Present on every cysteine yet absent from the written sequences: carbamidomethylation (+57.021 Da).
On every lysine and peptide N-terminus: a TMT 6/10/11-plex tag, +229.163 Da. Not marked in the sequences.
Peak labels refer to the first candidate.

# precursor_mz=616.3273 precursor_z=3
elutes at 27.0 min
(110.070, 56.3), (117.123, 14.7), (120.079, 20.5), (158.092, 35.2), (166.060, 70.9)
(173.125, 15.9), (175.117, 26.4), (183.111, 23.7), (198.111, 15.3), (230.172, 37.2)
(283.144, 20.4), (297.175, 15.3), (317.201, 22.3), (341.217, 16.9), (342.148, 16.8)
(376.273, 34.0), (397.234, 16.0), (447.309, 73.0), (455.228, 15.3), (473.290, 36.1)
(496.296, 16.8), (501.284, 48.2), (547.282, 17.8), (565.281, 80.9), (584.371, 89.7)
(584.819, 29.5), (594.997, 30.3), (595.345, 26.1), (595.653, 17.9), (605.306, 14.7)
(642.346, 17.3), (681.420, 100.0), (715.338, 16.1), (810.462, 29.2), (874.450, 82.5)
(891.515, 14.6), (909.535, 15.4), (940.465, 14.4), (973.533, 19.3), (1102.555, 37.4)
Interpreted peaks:
* 376.273 = y1
* 447.309 = y2
* 584.371 = y3
* 681.420 = y4
* 341.217 = y4++
* 810.462 = y5
* 909.535 = y6
* 317.201 = b1
* 565.281 = b3
* 891.515 = y6-H2O
* 584.819 = y8-NH3++
* 501.284 = b3-CH4SO
* 874.450 = b6-CH4SO
* 1102.555 = b8-CH4SO
* 594.997 = precursor-CH4SO+++
* 110.070 = imm. H
* 120.079 = imm. F
Plausible peptides:
  STM[+15.9949]PFEVEPHAK, confident, 99%
PTMs: oxidation on M3; Chemical formula: C77[13C]8H133N17[15N]2O24S; Precursor mass error: -5.4 ppm; Bonds covered: 8 of 11; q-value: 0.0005; Residues the ladder does not order: T2-M3, P4-E6

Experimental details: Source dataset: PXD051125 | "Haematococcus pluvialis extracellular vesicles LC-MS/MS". Recorded for this sample: organism: Haematococcus pluvialis; material: extracellular vesicles from culture medium; treatment: high light (350 µmol/m2/s) and sodium acetate (45 mM) stress; extract: exosome protein extraction kit, tryptic peptides; method: TMT labelling, HPLC fractionation, LC-MS/MS. The protein sample was treated with trypsin for digestion.